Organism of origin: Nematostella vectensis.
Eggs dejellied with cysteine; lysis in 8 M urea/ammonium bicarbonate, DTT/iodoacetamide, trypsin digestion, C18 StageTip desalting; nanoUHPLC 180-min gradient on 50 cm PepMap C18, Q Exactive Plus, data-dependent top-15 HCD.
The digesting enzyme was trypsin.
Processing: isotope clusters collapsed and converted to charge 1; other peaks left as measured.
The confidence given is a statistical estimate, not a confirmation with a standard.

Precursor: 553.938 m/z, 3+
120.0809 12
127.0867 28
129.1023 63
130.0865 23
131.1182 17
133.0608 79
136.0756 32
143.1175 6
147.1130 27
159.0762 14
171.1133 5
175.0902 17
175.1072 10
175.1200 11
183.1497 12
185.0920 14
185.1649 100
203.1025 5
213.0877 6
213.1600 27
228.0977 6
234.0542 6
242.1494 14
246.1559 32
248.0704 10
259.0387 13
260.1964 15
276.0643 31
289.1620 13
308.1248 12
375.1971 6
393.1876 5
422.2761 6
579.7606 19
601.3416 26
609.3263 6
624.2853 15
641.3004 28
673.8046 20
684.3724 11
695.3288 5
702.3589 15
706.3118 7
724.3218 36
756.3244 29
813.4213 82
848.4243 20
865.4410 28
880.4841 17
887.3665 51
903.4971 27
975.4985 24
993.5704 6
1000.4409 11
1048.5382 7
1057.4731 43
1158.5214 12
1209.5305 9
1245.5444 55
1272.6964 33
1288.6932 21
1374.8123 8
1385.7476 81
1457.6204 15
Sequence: VLTTSTGIMDHEEAR
Confidence: 0.99
Calculated mass: 1658.7934 Da
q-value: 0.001
Protein match: 40S ribosomal protein S15a (NEMVEDRAFT_v1g159589, A7RJV0)
Organism: Nematostella vectensis
Order not fixed by the main ion series: V1-L2, H11-E12
Ions assigned:
175.12	y1
185.16	a2
213.16	b2
246.16	y2
375.20	y3
579.76	y10++
641.30	y5
673.80	y12++
724.32	y13++
756.32	y6
887.37	y7
1000.44	y8
1057.47	y9
1158.52	y10
1245.54	y11